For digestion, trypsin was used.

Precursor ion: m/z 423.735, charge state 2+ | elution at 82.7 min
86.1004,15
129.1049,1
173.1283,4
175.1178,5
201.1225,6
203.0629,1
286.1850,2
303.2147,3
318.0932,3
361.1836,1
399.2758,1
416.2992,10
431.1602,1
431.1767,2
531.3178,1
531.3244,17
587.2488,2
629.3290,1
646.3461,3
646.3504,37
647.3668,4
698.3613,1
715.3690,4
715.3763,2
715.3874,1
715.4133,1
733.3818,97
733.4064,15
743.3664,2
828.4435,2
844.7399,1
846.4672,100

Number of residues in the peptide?
Peptide length = 7 residues.

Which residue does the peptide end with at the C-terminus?
Arginine, R.

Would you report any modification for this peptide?
No, nothing to report.

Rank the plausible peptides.
ISDDIKR
Reliability: 99%

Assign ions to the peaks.
175.1178 (y1); 303.2147 (y2); 416.2992 (y3); 531.3244 (y4); 646.3504 (y5); 733.3818 (y6); 201.1225 (b2); 431.1767 (b4); 286.1850 (y2-NH3); 399.2758 (y3-NH3); 629.3290 (y5-NH3); 715.3763 (y6-H2O); 173.1283 (a2); 846.4672 (precursor); 318.0932 (internal SDD)

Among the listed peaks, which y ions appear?
y1, y2, y3, y4, y5 and y6.

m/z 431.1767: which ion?
The ion b4 gives the peak at m/z 431.1767; it corresponds to the first 4 residues (ISDD), charge 1+.

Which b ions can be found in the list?
b2 and b4.

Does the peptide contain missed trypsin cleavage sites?
Total missed: 1 (after K6).